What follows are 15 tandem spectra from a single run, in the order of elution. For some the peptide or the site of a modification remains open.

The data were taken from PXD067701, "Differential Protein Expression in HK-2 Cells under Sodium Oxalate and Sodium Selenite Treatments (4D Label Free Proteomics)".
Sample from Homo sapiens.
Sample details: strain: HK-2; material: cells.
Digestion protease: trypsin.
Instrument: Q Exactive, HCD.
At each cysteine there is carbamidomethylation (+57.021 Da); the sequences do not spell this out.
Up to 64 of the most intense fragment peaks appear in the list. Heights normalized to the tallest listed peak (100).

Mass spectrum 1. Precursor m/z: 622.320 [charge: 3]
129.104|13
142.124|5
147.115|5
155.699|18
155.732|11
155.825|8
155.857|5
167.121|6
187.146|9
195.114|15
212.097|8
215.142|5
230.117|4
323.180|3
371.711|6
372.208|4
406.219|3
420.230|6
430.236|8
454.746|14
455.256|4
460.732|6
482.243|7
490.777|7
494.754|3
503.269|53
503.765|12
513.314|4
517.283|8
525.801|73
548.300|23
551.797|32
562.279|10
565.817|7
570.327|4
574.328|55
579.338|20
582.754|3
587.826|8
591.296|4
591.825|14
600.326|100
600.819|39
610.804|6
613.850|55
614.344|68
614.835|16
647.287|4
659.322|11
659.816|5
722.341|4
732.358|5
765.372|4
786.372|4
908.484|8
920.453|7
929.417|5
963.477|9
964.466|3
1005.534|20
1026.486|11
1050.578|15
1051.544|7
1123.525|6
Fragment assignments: 147.115 y1, 430.236 y4, 929.417 y9, 1026.486 y10, 1123.525 y11, 562.279 y11 2+, 610.804 y12 2+, 659.322 y13 2+, 548.300 b5, 323.180 b6 2+, 371.711 b7 2+, 420.230 b8 2+, 129.104 y1-H2O, 1005.534 b10-H2O, 503.269 b10-H2O 2+, 503.765 b10-NH3 2+, 786.372 b16-H2O 2+
Assignment: KGPQHPPPPSGPEEPGEK [good]

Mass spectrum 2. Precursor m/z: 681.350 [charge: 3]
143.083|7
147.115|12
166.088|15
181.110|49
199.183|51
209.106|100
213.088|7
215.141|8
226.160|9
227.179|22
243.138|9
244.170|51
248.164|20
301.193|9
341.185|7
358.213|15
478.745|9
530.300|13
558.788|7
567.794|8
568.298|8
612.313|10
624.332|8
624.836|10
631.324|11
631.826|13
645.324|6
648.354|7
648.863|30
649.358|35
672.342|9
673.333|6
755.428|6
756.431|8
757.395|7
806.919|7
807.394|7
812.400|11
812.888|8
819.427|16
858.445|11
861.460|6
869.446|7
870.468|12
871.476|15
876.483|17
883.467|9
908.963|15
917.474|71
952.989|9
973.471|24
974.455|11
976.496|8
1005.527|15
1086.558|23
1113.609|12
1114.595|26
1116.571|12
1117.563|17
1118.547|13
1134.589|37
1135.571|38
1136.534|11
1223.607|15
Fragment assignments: 147.115 y1, 244.170 y2, 301.193 y3, 530.300 y5, 645.324 y6, 858.445 y8, 973.471 y9, 1086.558 y10, 1223.607 y11, 612.313 y11 2+, 812.400 y15 2+, 917.474 y17 2+, 952.989 y18 2+, 209.106 b2, 819.427 b8, 478.745 b9 2+, 226.160 y2-H2O, 908.963 y17-NH3 2+, 181.110 a2
Assignment: HAPINSAQHLDNVDQTGPK [firm]

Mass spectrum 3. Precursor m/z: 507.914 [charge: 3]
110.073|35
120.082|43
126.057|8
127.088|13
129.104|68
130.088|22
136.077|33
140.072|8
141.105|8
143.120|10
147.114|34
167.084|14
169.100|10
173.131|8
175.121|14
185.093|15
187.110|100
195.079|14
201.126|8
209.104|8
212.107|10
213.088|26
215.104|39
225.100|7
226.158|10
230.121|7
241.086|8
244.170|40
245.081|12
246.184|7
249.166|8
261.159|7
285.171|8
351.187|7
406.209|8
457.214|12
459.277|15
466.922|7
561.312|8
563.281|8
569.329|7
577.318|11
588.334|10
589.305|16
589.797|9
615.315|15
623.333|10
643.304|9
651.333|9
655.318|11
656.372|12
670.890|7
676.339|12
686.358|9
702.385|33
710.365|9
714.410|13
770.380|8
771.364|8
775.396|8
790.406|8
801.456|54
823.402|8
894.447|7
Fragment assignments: 147.114 y1, 261.159 y2, 615.315 y6, 686.358 y7, 823.402 y8, 894.447 y9, 589.305 y11 2+, 129.104 y1-H2O, 130.088 y1-NH3, 213.088 b2-H2O, 110.073 immonium H
Assignment: ETNPWAHAPDAANK [good]

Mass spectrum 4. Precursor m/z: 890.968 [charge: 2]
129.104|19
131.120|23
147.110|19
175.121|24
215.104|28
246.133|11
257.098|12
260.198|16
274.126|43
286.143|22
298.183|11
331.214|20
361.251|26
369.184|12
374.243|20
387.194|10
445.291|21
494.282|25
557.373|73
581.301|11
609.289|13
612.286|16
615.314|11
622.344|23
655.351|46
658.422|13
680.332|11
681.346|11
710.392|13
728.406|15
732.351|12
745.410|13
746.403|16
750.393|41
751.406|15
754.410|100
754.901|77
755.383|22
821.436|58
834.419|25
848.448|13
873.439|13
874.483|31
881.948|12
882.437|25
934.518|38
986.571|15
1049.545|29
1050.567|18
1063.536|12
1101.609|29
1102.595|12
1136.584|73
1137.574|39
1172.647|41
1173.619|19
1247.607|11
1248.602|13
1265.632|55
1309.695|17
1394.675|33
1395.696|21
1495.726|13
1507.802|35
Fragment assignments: 147.110 y1, 260.198 y2, 374.243 y3, 986.571 y9, 1101.609 y10, 1172.647 y11, 1309.695 y12, 655.351 y12 2+, 1507.802 y14, 754.410 y14 2+, 834.419 y15 2+, 274.126 b2, 609.289 b5, 680.332 b6, 612.286 b11 2+, 129.104 y1-H2O, 745.410 y14-H2O 2+, 246.133 a2, 881.948 precursor-H2O 2+, 882.437 precursor-NH3 2+
Assignment: LCPTHADSLNNLANIK [firm]
Probably mixed in: VDATEESDLAQQYGVR, 2+, precursor 890.94. Ions: 175.121 y1, 215.104 b2, 286.143 b3, 331.214 y3, 387.194 b4, 750.393 y6, 821.436 y7, 934.518 y8, 1049.545 y9, 1136.584 y10, 1265.632 y11, 1394.675 y12, 1495.726 y13

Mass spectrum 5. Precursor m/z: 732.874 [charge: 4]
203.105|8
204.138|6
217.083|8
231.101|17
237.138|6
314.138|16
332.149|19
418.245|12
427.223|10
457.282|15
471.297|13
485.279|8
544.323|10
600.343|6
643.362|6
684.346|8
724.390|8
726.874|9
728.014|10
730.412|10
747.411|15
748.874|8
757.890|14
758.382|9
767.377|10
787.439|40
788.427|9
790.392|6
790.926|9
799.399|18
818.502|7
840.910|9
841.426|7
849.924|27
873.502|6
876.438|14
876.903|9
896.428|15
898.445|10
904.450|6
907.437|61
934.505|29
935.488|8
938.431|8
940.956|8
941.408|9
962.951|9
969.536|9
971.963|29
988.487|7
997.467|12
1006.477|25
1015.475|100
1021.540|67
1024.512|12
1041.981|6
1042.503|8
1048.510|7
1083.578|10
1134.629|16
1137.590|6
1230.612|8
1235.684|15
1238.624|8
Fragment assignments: 471.297 y4, 818.502 y7, 757.890 y14 2+, 1042.503 b9, 940.956 b17 2+, 748.874 y14-H2O 2+, 896.428 b8-H2O
Assignment: LAATEQYHQVLCPGPSQDDPLHPLNK [tentative]

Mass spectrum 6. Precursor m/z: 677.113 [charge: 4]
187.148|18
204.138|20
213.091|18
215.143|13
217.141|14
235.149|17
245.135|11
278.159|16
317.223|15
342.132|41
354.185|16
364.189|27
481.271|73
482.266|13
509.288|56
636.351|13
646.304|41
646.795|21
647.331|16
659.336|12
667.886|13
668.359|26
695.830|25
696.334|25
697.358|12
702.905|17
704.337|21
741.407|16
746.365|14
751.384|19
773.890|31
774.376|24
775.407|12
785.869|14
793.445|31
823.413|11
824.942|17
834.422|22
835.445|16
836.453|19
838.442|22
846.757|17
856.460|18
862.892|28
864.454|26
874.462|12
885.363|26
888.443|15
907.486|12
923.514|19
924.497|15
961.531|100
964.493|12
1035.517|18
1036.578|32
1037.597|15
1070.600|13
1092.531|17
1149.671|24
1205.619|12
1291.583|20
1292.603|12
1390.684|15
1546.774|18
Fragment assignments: 509.288 y4, 793.445 y7, 864.454 y8, 961.531 y9, 481.271 y9 2+, 213.091 b2, 342.132 b3, 1291.583 b11, 646.304 b11 2+, 1390.684 b12, 695.830 b12 2+, 1546.774 b14, 773.890 b14 2+, 823.413 b15 2+, 696.334 b12 2+ M+1
Assignment: DPEIQEALHEEVVGVVPAGQVPQHK [good]
Probably mixed in: HTCEQGDGVGPYGWEFHDGLSFGR, 4+, precursor 677.80. Ions: 636.351 y6, 751.384 y7, 888.443 y8, 1035.517 y9

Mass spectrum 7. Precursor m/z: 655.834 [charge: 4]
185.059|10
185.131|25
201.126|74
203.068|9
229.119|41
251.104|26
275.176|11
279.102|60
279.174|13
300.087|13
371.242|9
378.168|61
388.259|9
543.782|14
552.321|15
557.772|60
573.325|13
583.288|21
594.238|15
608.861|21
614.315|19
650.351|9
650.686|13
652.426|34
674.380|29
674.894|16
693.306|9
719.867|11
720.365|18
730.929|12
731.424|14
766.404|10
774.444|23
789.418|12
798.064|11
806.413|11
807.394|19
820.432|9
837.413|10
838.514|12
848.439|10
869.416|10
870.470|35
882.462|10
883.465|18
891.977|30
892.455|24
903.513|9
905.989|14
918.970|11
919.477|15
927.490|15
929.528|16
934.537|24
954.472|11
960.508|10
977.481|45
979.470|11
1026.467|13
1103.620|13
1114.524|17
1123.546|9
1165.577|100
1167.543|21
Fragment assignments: 720.365 y6, 807.394 y7, 954.472 y8, 1165.577 y10, 583.288 y10 2+, 798.064 y22 3+, 229.119 b2, 820.432 y14-H2O 2+, 201.126 a2
Assignment: VEPVGHADTGLEHIPNFSLDDMVK [tentative]

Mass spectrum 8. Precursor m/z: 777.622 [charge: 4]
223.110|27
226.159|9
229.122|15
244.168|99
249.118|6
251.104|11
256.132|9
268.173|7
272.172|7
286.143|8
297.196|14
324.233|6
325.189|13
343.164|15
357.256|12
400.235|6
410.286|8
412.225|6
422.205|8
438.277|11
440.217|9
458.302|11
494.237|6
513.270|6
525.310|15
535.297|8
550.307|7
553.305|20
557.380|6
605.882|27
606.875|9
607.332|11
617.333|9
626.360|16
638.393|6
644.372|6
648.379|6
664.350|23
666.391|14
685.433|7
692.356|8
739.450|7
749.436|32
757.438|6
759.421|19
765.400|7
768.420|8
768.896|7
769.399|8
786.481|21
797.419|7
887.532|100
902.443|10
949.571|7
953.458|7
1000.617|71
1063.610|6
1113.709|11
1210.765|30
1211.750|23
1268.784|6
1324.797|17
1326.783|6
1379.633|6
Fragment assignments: 272.172 y2, 1379.633 y11, 251.104 b2, 223.110 a2
Assignment: SYADQSTLHAEDPLSITFMDQHNFSPR [tentative]

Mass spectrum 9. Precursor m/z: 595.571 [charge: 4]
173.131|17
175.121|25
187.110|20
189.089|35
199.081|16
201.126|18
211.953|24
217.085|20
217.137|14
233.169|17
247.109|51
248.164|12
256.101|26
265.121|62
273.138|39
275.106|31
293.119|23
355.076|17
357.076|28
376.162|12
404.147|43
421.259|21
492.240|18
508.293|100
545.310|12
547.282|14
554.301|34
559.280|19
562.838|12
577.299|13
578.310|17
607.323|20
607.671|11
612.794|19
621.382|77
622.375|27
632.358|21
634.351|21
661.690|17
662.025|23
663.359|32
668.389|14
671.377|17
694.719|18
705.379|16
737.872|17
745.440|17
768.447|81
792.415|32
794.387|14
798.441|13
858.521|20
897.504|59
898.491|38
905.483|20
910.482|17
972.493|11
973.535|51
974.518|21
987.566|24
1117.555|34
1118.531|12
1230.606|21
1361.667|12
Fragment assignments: 634.351 y6, 705.379 y7, 792.415 y8, 905.483 y9, 559.280 b9 2+, 1230.606 b10, 1361.667 b11, 737.872 b12 2+, 201.126 y4-NH3 2+, 972.493 b17-H2O 2+, 233.169 a2
Assignment: IFYHPETTQLMILSASEATVK [good]

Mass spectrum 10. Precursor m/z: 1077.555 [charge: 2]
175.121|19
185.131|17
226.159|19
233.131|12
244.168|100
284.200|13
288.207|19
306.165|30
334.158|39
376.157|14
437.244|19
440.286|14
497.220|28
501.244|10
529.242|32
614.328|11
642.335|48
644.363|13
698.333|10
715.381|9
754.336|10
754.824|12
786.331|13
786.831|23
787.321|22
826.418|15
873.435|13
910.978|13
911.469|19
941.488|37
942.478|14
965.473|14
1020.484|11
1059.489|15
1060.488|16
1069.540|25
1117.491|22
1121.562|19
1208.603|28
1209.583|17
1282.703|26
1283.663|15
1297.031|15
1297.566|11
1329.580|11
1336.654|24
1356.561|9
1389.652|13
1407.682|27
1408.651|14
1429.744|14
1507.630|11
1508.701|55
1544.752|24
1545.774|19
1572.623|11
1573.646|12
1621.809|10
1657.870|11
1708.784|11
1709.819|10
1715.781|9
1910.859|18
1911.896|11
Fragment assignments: 244.168 y2, 440.286 y4, 941.488 y9, 1282.703 y13, 1429.744 y14, 715.381 y14 2+, 1544.752 y15, 1657.870 y16, 910.978 y17 2+, 334.158 b2, 497.220 b3, 826.418 y8-H2O, 306.165 a2
Assignment: WFYIDFGGVKPMGSEPVPK [good]

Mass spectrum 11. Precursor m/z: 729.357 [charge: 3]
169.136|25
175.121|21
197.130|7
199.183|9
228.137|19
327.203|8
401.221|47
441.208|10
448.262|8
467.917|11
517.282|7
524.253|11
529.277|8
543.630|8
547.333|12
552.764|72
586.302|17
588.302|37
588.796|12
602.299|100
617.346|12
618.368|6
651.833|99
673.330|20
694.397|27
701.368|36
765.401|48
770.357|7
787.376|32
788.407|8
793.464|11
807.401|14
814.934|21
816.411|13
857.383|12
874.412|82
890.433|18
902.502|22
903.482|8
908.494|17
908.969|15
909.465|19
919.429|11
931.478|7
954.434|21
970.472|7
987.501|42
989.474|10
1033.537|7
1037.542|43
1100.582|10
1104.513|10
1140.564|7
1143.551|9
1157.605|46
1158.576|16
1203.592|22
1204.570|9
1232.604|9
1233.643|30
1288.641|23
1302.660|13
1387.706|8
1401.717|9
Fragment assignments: 954.434 y8, 1104.513 b11, 1232.604 b12
Assignment: LSLGTSELDMGKGPM[+15.9949]YDVEK [tentative]; or LSLGTSELDM[+15.9949]GKGPMYDVEK [speculative]; or MNRSHRHGAGSGCLGTMEVK picked at isotope +1 [speculative]
Probably mixed in: HVDAHATLSDGVVVQVMGLLSNSGQPER, 4+, precursor 729.88. Ions: 175.121 y1, 529.277 y4, 673.330 y6, 1387.706 y13, 1401.717 b14

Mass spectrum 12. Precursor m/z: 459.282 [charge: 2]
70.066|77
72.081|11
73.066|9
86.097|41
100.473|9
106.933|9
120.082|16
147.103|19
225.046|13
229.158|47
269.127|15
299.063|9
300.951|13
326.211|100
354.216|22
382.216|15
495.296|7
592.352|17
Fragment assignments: 229.158 y2, 326.211 y3, 269.127 b4, 382.216 b5, 592.352 b7, 354.216 a5, 70.066 immonium P, 86.097 immonium L/I
Assignment: GGPGLPLPPL [good]

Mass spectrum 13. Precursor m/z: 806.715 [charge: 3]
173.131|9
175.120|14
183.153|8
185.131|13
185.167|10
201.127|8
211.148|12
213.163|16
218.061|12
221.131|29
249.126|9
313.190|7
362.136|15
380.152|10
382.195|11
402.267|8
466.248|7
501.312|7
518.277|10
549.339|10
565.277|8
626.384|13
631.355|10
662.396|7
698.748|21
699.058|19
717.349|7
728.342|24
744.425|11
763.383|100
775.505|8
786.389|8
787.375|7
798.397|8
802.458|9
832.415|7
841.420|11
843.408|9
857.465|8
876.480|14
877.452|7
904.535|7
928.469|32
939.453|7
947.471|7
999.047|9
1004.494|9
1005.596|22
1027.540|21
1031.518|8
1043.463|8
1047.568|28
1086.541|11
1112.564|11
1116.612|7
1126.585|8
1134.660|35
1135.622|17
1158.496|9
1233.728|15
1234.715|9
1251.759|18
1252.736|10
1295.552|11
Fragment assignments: 175.120 y1, 565.277 y4, 728.342 y5, 841.420 y6, 928.469 y7, 1027.540 y8, 1126.585 y9, 218.061 b2
Assignment: GCIEMDTLNEEVVSLYNFER [good]

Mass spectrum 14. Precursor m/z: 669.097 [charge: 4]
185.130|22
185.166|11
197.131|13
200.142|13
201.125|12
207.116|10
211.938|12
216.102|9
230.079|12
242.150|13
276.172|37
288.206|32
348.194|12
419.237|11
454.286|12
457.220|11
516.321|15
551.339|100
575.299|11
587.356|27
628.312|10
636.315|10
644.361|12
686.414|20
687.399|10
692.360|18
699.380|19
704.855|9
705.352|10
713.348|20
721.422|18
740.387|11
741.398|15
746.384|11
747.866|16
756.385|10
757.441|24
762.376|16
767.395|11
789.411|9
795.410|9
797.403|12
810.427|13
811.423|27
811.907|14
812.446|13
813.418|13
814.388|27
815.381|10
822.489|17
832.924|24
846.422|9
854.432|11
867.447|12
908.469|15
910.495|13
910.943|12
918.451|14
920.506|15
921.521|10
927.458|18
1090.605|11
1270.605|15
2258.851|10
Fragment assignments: 628.312 y5, 814.388 y7, 927.458 y8, 1270.605 y11, 692.360 y12 2+, 756.385 y13 2+, 185.130 b2, 348.194 b3, 419.237 b4, 789.411 b7, 918.451 b8, 747.866 y13-NH3 2+
Assignment: ALYALQEEMLQLSQQLDASEQHK [good]

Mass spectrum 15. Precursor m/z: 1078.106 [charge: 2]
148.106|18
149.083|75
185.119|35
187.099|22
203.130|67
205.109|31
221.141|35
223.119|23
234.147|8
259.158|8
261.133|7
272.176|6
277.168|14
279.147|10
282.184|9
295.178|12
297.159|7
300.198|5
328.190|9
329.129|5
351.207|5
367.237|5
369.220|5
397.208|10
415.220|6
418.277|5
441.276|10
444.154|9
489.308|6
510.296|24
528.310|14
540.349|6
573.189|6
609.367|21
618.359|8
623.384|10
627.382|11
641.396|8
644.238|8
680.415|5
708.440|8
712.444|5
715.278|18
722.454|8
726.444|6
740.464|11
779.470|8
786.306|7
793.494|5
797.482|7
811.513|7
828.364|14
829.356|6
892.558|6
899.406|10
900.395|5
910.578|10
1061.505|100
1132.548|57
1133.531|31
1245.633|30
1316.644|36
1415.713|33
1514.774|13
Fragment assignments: 234.147 y2, 418.277 y4, 489.308 y5, 618.359 y6, 1061.505 y10, 1132.548 y11, 1245.633 y12, 1316.644 y13, 1415.713 y14, 1514.774 y15, 300.198 b3, 528.310 b5, 641.396 b6, 740.464 b7, 910.578 b9, 282.184 b3-H2O, 510.296 b5-H2O, 623.384 b6-H2O, 722.454 b7-H2O, 892.558 b9-H2O, 328.190 internal-VLD, 329.129 internal-APC, 441.276 internal-VLDL, 644.238 internal-PCADEA
Assignment: LSVLDLVVALAPCADEAAISK [good]